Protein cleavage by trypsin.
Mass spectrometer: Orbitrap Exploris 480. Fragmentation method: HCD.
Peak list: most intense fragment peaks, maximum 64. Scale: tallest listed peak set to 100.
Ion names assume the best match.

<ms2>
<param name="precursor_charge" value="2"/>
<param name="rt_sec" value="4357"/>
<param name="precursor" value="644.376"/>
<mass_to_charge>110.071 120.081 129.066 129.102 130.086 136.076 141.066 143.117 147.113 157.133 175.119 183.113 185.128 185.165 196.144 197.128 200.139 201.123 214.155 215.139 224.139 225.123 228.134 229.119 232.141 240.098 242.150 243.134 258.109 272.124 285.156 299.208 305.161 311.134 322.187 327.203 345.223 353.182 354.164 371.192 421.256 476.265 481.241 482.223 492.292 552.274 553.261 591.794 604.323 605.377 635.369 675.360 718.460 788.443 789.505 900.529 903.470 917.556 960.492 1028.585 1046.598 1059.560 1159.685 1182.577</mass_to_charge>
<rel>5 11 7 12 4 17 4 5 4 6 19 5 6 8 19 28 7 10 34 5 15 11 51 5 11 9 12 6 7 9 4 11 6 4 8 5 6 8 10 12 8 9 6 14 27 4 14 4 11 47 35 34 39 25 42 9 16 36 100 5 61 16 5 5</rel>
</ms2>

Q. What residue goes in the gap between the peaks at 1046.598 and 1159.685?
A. A difference of 113.087 is observed; it matches leucine or isoleucine (L/I), residue mass 113.084.

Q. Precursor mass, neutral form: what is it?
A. 1286.737 Da, which is the difference m/z − 1.00728 multiplied by 2.

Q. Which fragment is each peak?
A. y9 = 1046.598, y5 = 605.377, y7 = 789.505, y6 = 718.460, y8 = 917.556, precursor-H2O(2+) = 635.369, a2 = 214.155, y4 = 492.292, y1 = 175.119, b2-H2O = 224.139, b5-NH3 = 553.261, b4-NH3 = 482.223, b3 = 371.192, b2 = 242.150, b2-NH3 = 225.123, immonium F = 120.081, b3-NH3 = 354.164, internal-EQ-H2O = 240.098, y8-NH3 = 900.529, y3 = 421.256, b3-H2O = 353.182, y2 = 322.187, internal-EQ = 258.109, internal-LE = 243.134, b4-H2O = 481.241, internal-AI-CO = 157.133, y2-NH3 = 305.161, internal-AI = 185.128, y9-H2O = 1028.585, internal-LE-CO = 215.139, y10 = 1159.685, b5-H2O = 552.274

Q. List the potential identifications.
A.
1) QLEQAILAVFR, probability 0.99

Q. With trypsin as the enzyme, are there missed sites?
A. None were missed.

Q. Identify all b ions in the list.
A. b2 and b3.